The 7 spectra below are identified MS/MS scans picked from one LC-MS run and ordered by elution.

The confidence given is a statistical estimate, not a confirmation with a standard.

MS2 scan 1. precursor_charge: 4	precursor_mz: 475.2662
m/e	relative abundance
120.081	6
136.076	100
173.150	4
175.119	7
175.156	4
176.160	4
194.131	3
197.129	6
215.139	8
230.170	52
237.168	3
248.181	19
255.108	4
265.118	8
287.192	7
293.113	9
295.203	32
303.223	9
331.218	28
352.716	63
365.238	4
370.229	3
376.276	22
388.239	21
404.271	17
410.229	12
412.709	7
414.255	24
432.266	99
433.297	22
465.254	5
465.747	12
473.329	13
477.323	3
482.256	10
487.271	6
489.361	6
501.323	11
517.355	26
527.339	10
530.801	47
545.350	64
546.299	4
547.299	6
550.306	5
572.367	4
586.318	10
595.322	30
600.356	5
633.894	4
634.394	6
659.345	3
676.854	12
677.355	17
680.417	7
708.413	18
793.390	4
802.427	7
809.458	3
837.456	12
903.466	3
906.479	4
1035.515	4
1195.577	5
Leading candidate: (+229.16)-TTIYEIQDDRGK(+229.16) as its M+1 isotope
ID confidence: 0.99
Modified residues: a TMT 6/10/11-plex tag on the N-terminus and a TMT 6/10/11-plex tag on K12 | Monoisotopic mass: 1896.0358 Da | Share of listed intensity explained: 80% | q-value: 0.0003 | From protein: Gamma-interferon-inducible protein 16 (IFI16, Q16666) | Position in protein: 331-342
Interpreted peaks:
| m/z | ion |
|---|---|
| 136.08 | imm Y |
| 432.27 | b2+ |
| 545.35 | b3+ |
| 352.72 | y4++ |
| 230.17 | cleaved tag |
| 530.80 | y7++ |
| 295.20 | y3++ |
| 595.32 | y8++ |
| 331.22 | b1+ |
| 517.36 | a3+ |
| 414.26 | b2-H2O+ |
| 376.28 | y1+ |
| 433.30 | y2+ |
| 708.41 | b4+ |
| 677.36 | y9++ isotope |
| 404.27 | a2+ |
| 410.23 | y5++ |
| 676.85 | y9++ |
| 837.46 | b5+ |
| 465.75 | y6-NH3++ |
| 527.34 | b3-H2O+ |
| 586.32 | y8-H2O++ |
| 293.11 | internal YE |
| 303.22 | a1+ |
| 265.12 | internal YE-CO |
| 215.14 | internal TI |
| 680.42 | a4+ |
| 802.43 | y5-NH3+ |
| 197.13 | internal TI-H2O |
| 465.25 | y6-H2O++ |
| 572.37 | y3-NH3+ |
| 809.46 | a5+ |

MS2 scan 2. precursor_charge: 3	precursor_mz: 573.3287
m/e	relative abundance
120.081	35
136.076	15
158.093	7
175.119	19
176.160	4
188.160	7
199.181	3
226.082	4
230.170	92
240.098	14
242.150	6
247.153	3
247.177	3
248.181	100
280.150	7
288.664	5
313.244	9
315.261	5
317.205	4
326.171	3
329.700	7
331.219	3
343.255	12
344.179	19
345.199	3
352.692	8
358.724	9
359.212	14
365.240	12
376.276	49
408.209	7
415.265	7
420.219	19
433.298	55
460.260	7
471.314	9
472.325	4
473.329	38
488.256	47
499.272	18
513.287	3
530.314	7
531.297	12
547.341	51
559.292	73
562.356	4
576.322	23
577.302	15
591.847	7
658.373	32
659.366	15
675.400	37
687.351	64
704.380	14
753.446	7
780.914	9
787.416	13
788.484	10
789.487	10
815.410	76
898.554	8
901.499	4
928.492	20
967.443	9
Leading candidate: (+229.16)-EEAQQLLQNGK(+229.16) as its M+2 isotope
ID confidence: 0.99
Modified residues: a TMT 6/10/11-plex tag on the N-terminus and a TMT 6/10/11-plex tag on K11 | Monoisotopic mass: 1714.9619 Da | Share of listed intensity explained: 56% | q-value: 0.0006 | From protein: Laminin subunit gamma-2 (LAMC2, Q13753) | Position in protein: 904-914
Interpreted peaks:
| m/z | ion |
|---|---|
| 230.17 | cleaved tag |
| 815.41 | b5+ |
| 559.29 | b3+ |
| 687.35 | b4+ |
| 433.30 | y2+ |
| 547.34 | y3+ |
| 376.28 | y1+ |
| 488.26 | b2+ |
| 675.40 | y4+ |
| 658.37 | y4-NH3+ |
| 928.49 | b6+ |
| 359.21 | b1+ |
| 787.42 | a5+ |
| 531.30 | a3+ |
| 789.49 | y5+ isotope |
| 788.48 | y5+ |
| 530.31 | y3-NH3+ |
| 460.26 | a2+ |
| 242.15 | internal QL |
| 331.22 | a1+ |

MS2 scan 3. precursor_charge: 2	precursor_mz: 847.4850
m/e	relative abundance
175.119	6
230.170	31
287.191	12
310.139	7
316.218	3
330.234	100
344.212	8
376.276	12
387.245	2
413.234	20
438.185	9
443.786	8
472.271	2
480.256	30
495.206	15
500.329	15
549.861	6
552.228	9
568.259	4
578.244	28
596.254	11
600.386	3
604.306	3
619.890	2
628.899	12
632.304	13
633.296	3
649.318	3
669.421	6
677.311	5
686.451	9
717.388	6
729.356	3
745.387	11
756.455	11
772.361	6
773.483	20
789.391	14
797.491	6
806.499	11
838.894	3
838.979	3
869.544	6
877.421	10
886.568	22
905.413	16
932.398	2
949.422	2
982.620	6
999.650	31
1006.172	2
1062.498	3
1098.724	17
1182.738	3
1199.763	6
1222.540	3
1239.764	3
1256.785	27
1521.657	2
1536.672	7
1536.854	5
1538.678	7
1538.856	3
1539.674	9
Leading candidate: (+229.16)-GC(+47.98)GTVLLSGPRK(+229.16)
ID confidence: 0.90
Modified residues: a TMT 6/10/11-plex tag on the N-terminus, trioxidation on C2 and a TMT 6/10/11-plex tag on K12 | Monoisotopic mass: 1692.9598 Da | Mass error: -2.6 ppm | Share of listed intensity explained: 50% | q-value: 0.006 | From protein: Large ribosomal subunit protein eL18 (RPL18, Q07020) | Position in protein: 133-144
Interpreted peaks:
| m/z | ion |
|---|---|
| 999.65 | y7+ |
| 230.17 | cleaved tag |
| 578.24 | b4-H2O+ |
| 1256.79 | y10+ |
| 886.57 | y6+ |
| 773.48 | y5+ |
| 1098.72 | y8+ |
| 495.21 | b3+ |
| 500.33 | y7++ |
| 287.19 | b1+ |
| 376.28 | y1+ |
| 628.90 | y10++ |
| 756.46 | y5-NH3+ |
| 596.25 | b4+ |
| 438.19 | b2+ |
| 686.45 | y4+ |
| 443.79 | y6++ |
| 982.62 | y7-NH3+ |
| 549.86 | y8++ |
| 669.42 | y4-NH3+ |
| 869.54 | y6-NH3+ |
| 1199.76 | y9+ |
| 677.31 | b5-H2O+ |
| 568.26 | a4+ |
| 1182.74 | y9-NH3+ |
| 600.39 | y9++ |
| 838.98 | parent-NH3++ |
| 1239.76 | y10-NH3+ |
| 619.89 | y10-H2O++ |

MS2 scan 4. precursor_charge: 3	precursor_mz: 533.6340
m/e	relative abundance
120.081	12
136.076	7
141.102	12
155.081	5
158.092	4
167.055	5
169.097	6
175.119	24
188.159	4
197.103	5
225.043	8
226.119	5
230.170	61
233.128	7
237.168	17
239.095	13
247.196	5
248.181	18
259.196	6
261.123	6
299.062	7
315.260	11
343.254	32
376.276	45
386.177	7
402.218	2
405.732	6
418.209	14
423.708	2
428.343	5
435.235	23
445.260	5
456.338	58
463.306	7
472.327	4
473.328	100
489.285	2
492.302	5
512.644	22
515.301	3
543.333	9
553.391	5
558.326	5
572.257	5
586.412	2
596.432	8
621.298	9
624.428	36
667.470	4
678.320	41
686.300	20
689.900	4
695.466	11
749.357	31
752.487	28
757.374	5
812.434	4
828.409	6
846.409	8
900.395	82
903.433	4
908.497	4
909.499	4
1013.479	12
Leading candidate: (+229.16)-LLPAAGPAGGEPYR as its M+1 isotope
ID confidence: 0.99
Modified residues: a TMT 6/10/11-plex tag on the N-terminus | Monoisotopic mass: 1596.8827 Da | Share of listed intensity explained: 46% | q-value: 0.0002 | From protein: Nibrin (NBN, O60934) | Position in protein: 4-17
Interpreted peaks:
| m/z | ion |
|---|---|
| 230.17 | cleaved tag |
| 456.34 | b2+ |
| 678.32 | y6+ |
| 624.43 | b4+ |
| 343.25 | b1+ |
| 749.36 | y7+ |
| 752.49 | b6+ |
| 175.12 | y1+ |
| 435.24 | y3+ |
| 418.21 | y3-NH3+ |
| 315.26 | a1+ |
| 695.47 | b5+ |
| 621.30 | y5+ |
| 596.43 | a4+ |
| 846.41 | y8+ |
| 136.08 | imm Y |
| 428.34 | a2+ |
| 553.39 | b3+ |
| 226.12 | internal AGP |
| 667.47 | a5+ |
| 158.09 | y1-NH3+ |
| 903.43 | y9+ |
| 423.71 | y8++ |

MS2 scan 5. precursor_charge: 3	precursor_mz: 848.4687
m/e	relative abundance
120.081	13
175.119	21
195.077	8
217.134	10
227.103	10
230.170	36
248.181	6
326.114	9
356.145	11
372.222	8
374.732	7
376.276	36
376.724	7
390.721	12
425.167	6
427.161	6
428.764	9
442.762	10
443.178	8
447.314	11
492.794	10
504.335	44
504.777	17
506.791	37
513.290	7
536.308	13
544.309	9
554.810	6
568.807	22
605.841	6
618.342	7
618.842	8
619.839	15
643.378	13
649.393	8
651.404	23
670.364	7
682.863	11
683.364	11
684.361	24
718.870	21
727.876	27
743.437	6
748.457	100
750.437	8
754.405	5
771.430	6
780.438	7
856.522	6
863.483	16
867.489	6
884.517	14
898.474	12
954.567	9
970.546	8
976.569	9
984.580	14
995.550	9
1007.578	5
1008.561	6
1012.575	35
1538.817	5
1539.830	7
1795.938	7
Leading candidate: (+229.16)-DRGNVLQPEESLLDPFGAK(+229.16)
ID confidence: 0.99
Modified residues: a TMT 6/10/11-plex tag on the N-terminus and a TMT 6/10/11-plex tag on K19 | Monoisotopic mass: 2542.3797 Da | Mass error: +1.8 ppm | Share of listed intensity explained: 65% | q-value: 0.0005 | From protein: BMP-2-inducible protein kinase (BMP2K, Q9NSY1) | Position in protein: 1054-1072
Interpreted peaks:
| m/z | ion |
|---|---|
| 748.46 | y5+ |
| 504.34 | y3+ |
| 506.79 | b7++ |
| 230.17 | cleaved tag |
| 376.28 | y1+ |
| 1012.58 | b7+ |
| 727.88 | b11++ |
| 684.36 | b10++ |
| 651.40 | y4+ |
| 718.87 | b11-H2O++ |
| 863.48 | y6+ |
| 619.84 | b9++ |
| 884.52 | b6+ |
| 984.58 | a7+ |
| 120.08 | imm F |
| 898.47 | b14++ |
| 356.15 | internal PEE |
| 447.31 | y2+ |
| 442.76 | b6++ |
| 227.10 | internal PE |
| 976.57 | y7+ |
| 995.55 | b7-NH3+ |
| 443.18 | internal PEES |
| 1795.94 | b14+ |
| 374.73 | y5++ |
| 856.52 | a6+ |
| 743.44 | a5+ |
| 867.49 | b6-NH3+ |
| 771.43 | b5+ |
| 754.41 | b5-NH3+ |

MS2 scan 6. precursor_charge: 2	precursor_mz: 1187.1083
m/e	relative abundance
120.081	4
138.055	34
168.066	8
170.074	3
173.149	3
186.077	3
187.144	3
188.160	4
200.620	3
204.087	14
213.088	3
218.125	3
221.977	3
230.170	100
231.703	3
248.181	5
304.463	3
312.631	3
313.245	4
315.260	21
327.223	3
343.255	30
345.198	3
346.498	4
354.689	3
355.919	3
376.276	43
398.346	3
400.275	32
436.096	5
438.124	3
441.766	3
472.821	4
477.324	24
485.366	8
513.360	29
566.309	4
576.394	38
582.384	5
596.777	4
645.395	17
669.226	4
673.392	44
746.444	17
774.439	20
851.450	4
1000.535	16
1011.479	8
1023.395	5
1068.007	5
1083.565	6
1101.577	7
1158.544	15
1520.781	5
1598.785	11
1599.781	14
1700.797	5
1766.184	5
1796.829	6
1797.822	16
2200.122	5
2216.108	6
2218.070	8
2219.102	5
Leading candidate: (+229.16)-LGLC(+57.02)TPETLFC(+57.02)C(+57.02)DVTK(+229.16) as its M+1 isotope
ID confidence: 0.99
Modified residues: a TMT 6/10/11-plex tag on the N-terminus, carbamidomethylation on C4, carbamidomethylation on C11, carbamidomethylation on C12 and a TMT 6/10/11-plex tag on K16 | Monoisotopic mass: 2371.1992 Da | Share of listed intensity explained: 73% | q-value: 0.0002 | From protein: Interferon-induced protein 44 (IFI44, Q8TCB0) | Position in protein: 92-107
Interpreted peaks:
| m/z | ion |
|---|---|
| 230.17 | cleaved tag |
| 673.39 | b4+ |
| 376.28 | y1+ |
| 576.39 | y3+ |
| 400.28 | b2+ |
| 343.26 | b1+ |
| 513.36 | b3+ |
| 477.32 | y2+ |
| 315.26 | a1+ |
| 774.44 | b5+ |
| 645.40 | a4+ |
| 746.44 | a5+ |
| 1797.82 | b13+ isotope |
| 1000.54 | b7+ |
| 1158.54 | y7+ |
| 1599.78 | y11+ isotope |
| 1598.79 | y11+ |
| 485.37 | a3+ |
| 1011.48 | y6+ |
| 1101.58 | b8+ |
| 1083.57 | b8-H2O+ |
| 1796.83 | b13+ |
| 436.10 | internal C(+57.02)C(+57.02)D |
| 851.45 | y5+ |
| 120.08 | imm F |

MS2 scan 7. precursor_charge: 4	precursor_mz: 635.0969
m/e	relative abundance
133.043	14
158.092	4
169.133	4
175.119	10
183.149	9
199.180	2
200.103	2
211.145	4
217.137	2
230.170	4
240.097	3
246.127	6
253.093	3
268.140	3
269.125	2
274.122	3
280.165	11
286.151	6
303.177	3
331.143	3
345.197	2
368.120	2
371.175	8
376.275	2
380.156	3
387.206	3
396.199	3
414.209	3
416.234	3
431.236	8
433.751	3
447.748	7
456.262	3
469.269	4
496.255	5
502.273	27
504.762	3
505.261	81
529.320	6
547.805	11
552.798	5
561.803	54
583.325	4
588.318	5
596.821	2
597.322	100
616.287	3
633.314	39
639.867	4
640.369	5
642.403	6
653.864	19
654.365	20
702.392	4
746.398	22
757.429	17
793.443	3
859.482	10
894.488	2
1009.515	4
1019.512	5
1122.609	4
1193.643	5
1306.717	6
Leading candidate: (+229.16)-DALLDHDLALPLC(+57.02)LLMAQQR as its M+2 isotope
ID confidence: 0.99
Modified residues: a TMT 6/10/11-plex tag on the N-terminus and carbamidomethylation on C13 | Monoisotopic mass: 2534.3552 Da | Share of listed intensity explained: 88% | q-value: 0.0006 | From protein: THO complex subunit 2 (THOC2, Q8NI27) | Position in protein: 731-750
Interpreted peaks:
| m/z | ion |
|---|---|
| 597.32 | b9++ |
| 505.26 | b7++ |
| 561.80 | b8++ |
| 633.31 | y5+ |
| 502.27 | y4+ |
| 746.40 | y6+ |
| 654.37 | b10++ isotope |
| 653.86 | b10++ |
| 757.43 | b5+ |
| 133.04 | imm C(cam) |
| 859.48 | y7+ |
| 175.12 | y1+ |
| 183.15 | internal LP-CO |
| 371.18 | internal PLC(+57.02) |
| 431.24 | y3+ |
| 447.75 | b6++ |
| 286.15 | y2-NH3+ |
| 1306.72 | b10+ |
| 642.40 | b4+ |
| 246.13 | internal LC(+57.02)-CO |
| 529.32 | b3+ |
| 588.32 | b9-H2O++ |
| 1019.51 | y8+ |
| 552.80 | b8-H2O++ |
| 496.26 | b7-H2O++ |
| 1193.64 | b9+ |
| 211.15 | internal LP |
| 702.39 | b11++ |
| 158.09 | y1-NH3+ |
| 1122.61 | b8+ |
| 1009.52 | b7+ |
| 230.17 | cleaved tag |
| 616.29 | y5-NH3+ |
| 303.18 | y2+ |
| 253.09 | internal DH |
| 414.21 | y3-NH3+ |
| 416.23 | b2+ |
| 331.14 | internal MAQ |
| 274.12 | internal LC(+57.02) |
| 387.21 | internal LC(+57.02)L |
| 345.20 | b1+ |
| 200.10 | internal AQ |
| 894.49 | b6+ |
| 368.12 | internal DHD |

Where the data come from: Taxon: Homo sapiens. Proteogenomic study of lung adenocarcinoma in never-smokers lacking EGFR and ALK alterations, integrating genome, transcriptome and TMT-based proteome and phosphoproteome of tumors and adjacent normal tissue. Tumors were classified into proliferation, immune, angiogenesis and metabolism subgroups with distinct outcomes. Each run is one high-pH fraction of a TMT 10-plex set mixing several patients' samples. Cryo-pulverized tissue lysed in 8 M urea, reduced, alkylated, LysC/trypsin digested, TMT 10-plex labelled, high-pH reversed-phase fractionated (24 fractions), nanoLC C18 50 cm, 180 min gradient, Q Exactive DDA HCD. Conditions of this sample: material: lung tissue; clinical group: never-smoker lung adenocarcinoma without EGFR or ALK alteration; extract: tryptic peptides, high-pH reversed-phase fraction, global proteome; fraction: 11. Proteolysis was carried out with trypsin. Spectra were acquired by HCD fragmentation; the instrument was Q Exactive.